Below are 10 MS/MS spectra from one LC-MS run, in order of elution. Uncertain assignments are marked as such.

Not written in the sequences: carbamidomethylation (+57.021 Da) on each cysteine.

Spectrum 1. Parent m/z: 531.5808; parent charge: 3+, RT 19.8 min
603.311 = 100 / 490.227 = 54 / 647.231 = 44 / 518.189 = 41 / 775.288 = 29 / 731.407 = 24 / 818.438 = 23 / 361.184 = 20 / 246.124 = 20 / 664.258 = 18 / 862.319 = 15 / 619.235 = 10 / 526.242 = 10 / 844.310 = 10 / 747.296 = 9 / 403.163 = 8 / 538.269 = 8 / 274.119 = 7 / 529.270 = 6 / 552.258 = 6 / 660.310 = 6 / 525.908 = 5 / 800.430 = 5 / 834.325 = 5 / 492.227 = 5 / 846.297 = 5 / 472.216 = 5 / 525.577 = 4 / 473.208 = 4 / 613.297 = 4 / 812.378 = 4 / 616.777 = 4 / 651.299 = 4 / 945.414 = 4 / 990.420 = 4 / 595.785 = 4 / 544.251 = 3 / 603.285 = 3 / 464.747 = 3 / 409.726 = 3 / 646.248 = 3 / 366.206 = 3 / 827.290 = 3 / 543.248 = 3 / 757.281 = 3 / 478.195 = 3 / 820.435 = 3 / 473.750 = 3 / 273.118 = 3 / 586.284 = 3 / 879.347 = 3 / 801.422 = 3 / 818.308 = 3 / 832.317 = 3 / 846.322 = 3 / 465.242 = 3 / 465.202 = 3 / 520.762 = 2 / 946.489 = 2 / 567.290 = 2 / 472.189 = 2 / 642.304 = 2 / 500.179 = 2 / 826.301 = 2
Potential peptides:
1. QYE[-18.0106]DEQSKLEADR	medium, 75%
Annotated peaks: 273.12: y2-NH3 | 274.12: b2-H2O | 361.18: y3 | 366.21: y6(2+) | 403.16: b3 | 409.73: y7(2+) | 464.75: y8-H2O(2+) | 465.24: y8-NH3(2+) | 472.22: y4-H2O | 473.21: y4-NH3 | 473.75: y8(2+) | 490.23: y4 | 500.18: b4-H2O | 518.19: b4 | 525.58: precursor-H2O(3+) | 525.91: precursor-NH3(3+) | 526.24: precursor-NH3(3+) M+1 | 529.27: y9-H2O(2+) | 538.27: y9(2+) | 543.25: b9-H2O(2+) | 552.26: b9(2+) | 586.28: y5-NH3 | 595.79: y10(2+) | 603.31: y5 | 616.78: b10(2+) | 619.24: a5 | 642.30: y11-H2O(2+) | 647.23: b5 | 651.30: y11(2+) | 731.41: y6 | 747.30: a6 | 757.28: b6-H2O | 775.29: b6 | 800.43: y7-H2O | 801.42: y7-NH3 | 818.44: y7 | 834.33: a7 | 844.31: b7-H2O | 862.32: b7 | 946.49: y8 | 990.42: b8

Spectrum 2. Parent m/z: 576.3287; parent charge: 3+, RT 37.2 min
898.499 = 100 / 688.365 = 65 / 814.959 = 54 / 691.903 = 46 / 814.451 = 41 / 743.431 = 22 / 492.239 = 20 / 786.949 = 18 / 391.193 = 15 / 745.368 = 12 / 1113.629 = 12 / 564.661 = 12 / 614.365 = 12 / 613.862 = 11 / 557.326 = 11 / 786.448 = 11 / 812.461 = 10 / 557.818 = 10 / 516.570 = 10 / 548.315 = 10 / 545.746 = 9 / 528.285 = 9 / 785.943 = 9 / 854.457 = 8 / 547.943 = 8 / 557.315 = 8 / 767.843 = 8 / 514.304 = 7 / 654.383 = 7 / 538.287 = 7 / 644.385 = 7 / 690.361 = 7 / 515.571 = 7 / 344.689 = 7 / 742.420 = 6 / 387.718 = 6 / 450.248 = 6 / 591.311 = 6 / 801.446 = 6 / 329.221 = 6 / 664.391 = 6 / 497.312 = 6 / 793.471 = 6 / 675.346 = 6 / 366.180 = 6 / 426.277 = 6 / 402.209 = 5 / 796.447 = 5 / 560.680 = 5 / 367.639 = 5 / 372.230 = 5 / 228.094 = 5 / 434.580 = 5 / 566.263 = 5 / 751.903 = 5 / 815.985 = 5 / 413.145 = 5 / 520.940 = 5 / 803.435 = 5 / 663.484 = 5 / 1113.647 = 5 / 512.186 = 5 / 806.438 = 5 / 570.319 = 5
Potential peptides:
1. VGSTGVLSKPLPVSSE[+14.0157]R	low, 50%
Annotated peaks: 329.22: LSK internal | 344.69: y6(2+) | 492.24: y4 | 548.32: y10-H2O(2+) | 557.32: y10(2+) | 557.82: y10(2+) M+1 | 570.32: precursor-H2O(3+) | 591.31: y5 | 613.86: y11(2+) | 614.37: y11(2+) M+1 | 654.38: y12-H2O(2+) | 688.37: y6 | 691.90: y13(2+) | 742.42: y14(2+) | 785.94: y15(2+) | 786.45: y15(2+) M+1 | 786.95: y15(2+) M+2 | 801.45: y7 | 812.46: b9-NH3 | 814.45: y16(2+) | 814.96: y16(2+) M+1 | 898.50: y8 | 1113.63: y10

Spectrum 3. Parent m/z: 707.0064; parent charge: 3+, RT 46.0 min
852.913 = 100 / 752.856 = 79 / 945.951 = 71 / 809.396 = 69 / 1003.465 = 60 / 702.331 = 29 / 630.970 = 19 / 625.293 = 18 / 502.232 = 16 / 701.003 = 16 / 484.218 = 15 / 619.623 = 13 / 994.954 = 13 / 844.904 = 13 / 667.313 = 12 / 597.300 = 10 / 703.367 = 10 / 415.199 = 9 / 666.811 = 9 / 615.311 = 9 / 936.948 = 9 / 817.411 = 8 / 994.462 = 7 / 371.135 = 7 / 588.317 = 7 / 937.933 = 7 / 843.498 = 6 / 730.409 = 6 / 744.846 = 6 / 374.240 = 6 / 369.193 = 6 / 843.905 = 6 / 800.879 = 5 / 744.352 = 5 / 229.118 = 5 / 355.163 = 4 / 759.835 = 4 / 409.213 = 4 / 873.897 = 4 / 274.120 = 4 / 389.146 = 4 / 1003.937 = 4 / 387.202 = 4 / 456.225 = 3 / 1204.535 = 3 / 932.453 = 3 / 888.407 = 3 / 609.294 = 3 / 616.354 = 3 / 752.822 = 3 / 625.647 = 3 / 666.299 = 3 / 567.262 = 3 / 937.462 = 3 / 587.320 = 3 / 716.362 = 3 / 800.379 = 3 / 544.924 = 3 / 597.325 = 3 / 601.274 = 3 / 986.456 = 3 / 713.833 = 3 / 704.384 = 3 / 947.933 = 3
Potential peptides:
1. IDWSLTADREDNSNQINK	medium, 75%
Annotated peaks: 229.12: b2 | 274.12: WS internal | 371.14: DWS-H2O internal | 374.24: y3 | 387.20: a3 | 389.15: DWS internal | 409.21: y7(2+) | 415.20: b3 | 484.22: b4-H2O | 502.23: b4 | 587.32: a5 | 597.30: b5-H2O | 609.29: y10(2+) | 615.31: b5 | 630.97: y16(3+) | 666.81: y11(2+) | 667.31: y11(2+) M+1 | 701.00: precursor-H2O(3+) | 702.33: y12(2+) | 703.37: y6 | 716.36: b6 | 752.86: y13(2+) | 800.88: y14-NH3(2+) | 809.40: y14(2+) | 817.41: y7 | 843.91: y15-H2O(2+) | 852.91: y15(2+) | 932.45: y8 | 936.95: y16-H2O(2+) | 945.95: y16(2+) | 994.46: y17-H2O(2+) | 994.95: y17-NH3(2+) | 1003.47: y17(2+)

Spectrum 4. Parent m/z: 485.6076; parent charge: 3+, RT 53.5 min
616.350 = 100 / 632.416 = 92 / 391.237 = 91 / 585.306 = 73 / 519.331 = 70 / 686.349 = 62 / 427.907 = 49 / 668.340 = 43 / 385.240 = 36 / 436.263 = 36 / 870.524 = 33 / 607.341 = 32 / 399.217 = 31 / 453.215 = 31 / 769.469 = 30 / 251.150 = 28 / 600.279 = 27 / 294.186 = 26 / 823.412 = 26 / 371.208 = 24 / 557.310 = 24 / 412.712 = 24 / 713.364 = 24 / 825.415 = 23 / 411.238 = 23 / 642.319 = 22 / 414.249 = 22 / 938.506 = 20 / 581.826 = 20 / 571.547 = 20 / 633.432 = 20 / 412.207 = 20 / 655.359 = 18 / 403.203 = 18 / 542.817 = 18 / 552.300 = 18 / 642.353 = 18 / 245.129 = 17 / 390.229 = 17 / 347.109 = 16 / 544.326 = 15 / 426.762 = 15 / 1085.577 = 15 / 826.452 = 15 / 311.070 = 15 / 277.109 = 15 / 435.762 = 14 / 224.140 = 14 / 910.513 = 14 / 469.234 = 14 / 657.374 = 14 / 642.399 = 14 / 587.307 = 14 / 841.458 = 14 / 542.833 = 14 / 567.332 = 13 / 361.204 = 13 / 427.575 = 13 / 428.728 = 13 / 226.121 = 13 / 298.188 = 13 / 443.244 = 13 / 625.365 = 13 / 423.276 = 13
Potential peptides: unassigned

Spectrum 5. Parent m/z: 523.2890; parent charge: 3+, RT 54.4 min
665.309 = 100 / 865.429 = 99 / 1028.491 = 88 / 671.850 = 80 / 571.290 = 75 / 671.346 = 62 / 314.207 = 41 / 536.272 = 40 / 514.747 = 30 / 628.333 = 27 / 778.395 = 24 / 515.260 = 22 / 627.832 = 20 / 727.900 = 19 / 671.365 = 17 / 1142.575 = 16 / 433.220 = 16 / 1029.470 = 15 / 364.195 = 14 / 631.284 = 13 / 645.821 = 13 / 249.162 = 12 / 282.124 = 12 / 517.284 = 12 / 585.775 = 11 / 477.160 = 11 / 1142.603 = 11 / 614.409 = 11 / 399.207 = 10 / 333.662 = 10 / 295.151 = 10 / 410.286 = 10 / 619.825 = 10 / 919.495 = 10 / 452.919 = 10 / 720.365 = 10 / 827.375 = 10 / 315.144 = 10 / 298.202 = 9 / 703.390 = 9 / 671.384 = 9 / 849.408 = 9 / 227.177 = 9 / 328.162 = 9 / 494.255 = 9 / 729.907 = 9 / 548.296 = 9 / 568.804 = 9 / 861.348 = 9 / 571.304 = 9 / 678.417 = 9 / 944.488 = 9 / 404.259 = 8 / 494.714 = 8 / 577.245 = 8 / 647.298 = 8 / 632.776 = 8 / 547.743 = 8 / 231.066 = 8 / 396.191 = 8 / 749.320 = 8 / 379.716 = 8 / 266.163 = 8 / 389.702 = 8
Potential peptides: no reliable match

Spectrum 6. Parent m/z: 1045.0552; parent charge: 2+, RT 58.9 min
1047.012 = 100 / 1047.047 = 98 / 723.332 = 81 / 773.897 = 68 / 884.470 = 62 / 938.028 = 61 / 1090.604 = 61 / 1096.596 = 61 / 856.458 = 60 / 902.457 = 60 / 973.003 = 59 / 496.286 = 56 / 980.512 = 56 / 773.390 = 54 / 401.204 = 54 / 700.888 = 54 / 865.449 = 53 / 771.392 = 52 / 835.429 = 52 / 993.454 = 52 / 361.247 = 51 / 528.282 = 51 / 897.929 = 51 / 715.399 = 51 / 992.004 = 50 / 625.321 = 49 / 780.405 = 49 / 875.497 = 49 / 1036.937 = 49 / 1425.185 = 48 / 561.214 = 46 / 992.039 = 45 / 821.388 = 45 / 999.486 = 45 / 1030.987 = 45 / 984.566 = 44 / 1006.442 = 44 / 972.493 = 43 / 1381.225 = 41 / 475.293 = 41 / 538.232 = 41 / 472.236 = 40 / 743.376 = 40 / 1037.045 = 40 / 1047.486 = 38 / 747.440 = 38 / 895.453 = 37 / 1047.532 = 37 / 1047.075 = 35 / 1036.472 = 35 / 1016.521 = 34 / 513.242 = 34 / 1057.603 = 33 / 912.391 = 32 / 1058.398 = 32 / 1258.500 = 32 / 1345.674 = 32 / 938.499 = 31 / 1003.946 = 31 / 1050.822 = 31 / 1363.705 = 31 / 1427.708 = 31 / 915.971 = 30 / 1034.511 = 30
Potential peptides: no confident match

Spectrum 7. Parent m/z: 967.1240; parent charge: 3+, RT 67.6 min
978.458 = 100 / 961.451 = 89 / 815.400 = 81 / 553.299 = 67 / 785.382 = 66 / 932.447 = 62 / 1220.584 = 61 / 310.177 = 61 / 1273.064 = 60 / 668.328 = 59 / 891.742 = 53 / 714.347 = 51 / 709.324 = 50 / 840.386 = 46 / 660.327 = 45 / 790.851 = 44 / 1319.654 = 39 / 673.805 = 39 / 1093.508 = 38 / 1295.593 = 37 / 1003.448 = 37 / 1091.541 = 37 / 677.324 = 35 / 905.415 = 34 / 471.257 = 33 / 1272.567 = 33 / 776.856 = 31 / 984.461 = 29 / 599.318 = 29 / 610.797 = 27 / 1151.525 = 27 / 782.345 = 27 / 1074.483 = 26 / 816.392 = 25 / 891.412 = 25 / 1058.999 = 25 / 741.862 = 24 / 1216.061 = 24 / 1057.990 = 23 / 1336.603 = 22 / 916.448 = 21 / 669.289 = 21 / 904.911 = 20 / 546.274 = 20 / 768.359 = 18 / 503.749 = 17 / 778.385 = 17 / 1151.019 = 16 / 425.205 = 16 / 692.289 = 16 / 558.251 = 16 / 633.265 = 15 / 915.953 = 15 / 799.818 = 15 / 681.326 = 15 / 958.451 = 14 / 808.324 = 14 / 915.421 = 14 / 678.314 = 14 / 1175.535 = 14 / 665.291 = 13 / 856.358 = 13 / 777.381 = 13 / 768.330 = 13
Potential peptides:
1. NLKDEDTLGQNDAYVELYFDKDYK with an M+3 precursor	medium, 80%
2. N[+0.9840]LKDEDTLGQNDAYVELYFDKDYK with an M+2 precursor	very low, 15%
Annotated peaks, assuming the first: 310.18: y2 | 425.21: y3 | 471.26: b4 | 546.27: y8(2+) | 553.30: y4 | 610.80: y9(2+) | 660.33: y10(2+) | 668.33: y5 | 741.86: y11(2+) | 777.38: y12(2+) | 815.40: y6 | 978.46: y7 | 984.46: y16(2+) | 1091.54: y8 | 1220.58: y9 | 1319.65: y10

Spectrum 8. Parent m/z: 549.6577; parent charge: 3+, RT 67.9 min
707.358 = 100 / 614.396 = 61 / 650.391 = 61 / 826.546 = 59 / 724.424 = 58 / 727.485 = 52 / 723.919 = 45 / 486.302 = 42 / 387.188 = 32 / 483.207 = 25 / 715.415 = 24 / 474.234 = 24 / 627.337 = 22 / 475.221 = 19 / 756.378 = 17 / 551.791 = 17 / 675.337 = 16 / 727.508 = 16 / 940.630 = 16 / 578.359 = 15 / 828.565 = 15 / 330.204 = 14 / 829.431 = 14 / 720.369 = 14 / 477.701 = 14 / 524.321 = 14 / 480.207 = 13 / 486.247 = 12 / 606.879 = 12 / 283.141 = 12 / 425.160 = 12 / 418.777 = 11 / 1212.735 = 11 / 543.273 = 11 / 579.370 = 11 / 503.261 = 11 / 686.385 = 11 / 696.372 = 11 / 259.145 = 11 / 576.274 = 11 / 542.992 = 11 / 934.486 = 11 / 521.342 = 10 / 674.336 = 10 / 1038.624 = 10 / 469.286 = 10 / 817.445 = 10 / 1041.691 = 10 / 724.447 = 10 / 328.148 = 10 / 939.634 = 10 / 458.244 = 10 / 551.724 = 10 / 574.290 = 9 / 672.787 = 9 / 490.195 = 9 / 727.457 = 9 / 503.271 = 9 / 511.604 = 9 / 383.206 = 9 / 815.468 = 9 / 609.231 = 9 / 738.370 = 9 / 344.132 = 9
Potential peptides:
1. SIFSGDTLVVK[+14.0157]PLSR[+14.0157]	very low, 35%
Annotated peaks: 259.15: y2-NH3 | 387.19: GDTL internal | 469.29: y4-NH3 | 474.23: b5-H2O | 486.30: y4 | 578.36: y10(2+) | 606.88: y11(2+) | 650.39: y12(2+) | 686.39: b13(2+) | 715.42: y13-NH3(2+) | 723.92: y13(2+) | 724.42: y13(2+) M+1 | 727.49: y6 | 826.55: y7 | 939.63: y8 | 1212.74: y11

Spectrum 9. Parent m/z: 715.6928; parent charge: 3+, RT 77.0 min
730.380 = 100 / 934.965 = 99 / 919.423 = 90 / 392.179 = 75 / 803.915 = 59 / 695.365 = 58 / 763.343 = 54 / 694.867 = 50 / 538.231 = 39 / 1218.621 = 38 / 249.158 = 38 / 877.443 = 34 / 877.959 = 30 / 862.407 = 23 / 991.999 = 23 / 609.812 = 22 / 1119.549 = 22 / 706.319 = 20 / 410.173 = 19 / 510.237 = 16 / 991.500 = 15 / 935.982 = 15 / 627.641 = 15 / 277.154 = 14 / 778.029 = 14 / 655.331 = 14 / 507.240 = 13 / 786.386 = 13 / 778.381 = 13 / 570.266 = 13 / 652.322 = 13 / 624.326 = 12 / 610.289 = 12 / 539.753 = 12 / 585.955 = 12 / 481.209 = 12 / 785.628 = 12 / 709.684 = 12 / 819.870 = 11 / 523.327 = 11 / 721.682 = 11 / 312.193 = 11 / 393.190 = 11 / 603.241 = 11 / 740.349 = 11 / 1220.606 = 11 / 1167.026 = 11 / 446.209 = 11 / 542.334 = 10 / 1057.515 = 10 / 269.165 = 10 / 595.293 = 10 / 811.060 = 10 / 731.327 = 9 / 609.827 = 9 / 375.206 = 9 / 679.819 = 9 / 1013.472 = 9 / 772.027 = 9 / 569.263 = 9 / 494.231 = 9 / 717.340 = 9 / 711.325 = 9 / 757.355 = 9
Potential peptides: unidentified

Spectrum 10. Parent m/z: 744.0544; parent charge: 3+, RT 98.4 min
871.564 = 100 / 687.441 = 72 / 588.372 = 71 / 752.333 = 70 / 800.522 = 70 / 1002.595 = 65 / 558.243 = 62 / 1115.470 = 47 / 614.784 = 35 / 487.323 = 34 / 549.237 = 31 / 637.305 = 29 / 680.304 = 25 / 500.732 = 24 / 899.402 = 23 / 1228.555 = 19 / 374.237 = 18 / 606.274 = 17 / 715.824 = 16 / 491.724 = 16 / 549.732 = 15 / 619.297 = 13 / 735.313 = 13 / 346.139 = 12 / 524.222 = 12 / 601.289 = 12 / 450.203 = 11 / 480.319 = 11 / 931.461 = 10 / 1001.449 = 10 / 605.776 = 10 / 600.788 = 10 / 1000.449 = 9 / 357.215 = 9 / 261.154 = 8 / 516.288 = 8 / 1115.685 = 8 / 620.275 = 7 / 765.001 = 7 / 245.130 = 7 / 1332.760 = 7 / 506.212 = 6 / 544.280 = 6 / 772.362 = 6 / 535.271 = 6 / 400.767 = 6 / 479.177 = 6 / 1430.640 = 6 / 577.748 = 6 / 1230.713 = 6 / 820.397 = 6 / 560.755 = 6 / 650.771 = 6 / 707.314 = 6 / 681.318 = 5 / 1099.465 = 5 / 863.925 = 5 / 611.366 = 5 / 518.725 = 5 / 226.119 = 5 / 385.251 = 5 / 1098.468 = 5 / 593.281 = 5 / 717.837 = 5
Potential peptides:
1. NHNGTLDFTDLMALVTILNK	high, 99%
Modified residues: none; Chemical formula: C98H160N26O31S
Annotated peaks: 245.13: LM internal | 261.15: y2 | 357.22: y3-NH3 | 374.24: y3 | 400.77: y7(2+) | 450.20: b8(2+) | 479.18: DFTD internal | 487.32: y4 | 491.72: b9-H2O(2+) | 500.73: b9(2+) | 506.21: b5-H2O | 524.22: b5 | 549.24: b10-H2O(2+) | 549.73: b10-NH3(2+) | 558.24: b10(2+) | 588.37: y5 | 605.78: b11-H2O(2+) | 606.27: b11-NH3(2+) | 614.78: b11(2+) | 619.30: b6-H2O | 620.28: b6-NH3 | 637.31: b6 | 680.30: b12(2+) | 687.44: y6 | 707.31: b13-NH3(2+) | 715.82: b13(2+) | 735.31: b7-NH3 | 752.33: b7 | 772.36: b14(2+) | 800.52: y7 | 871.56: y8 | 899.40: b8 | 1000.45: b9 | 1001.45: b9 M+1 | 1002.60: y9 | 1115.47: b10 | 1115.69: y10 | 1228.56: b11 | 1230.71: y11 | 1430.64: b13

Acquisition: Sample: Adineta vaga. The sample: material: whole animal soluble protein extract. The proteins had been digested by trypsin. Acquisition instrument: timsTOF Pro.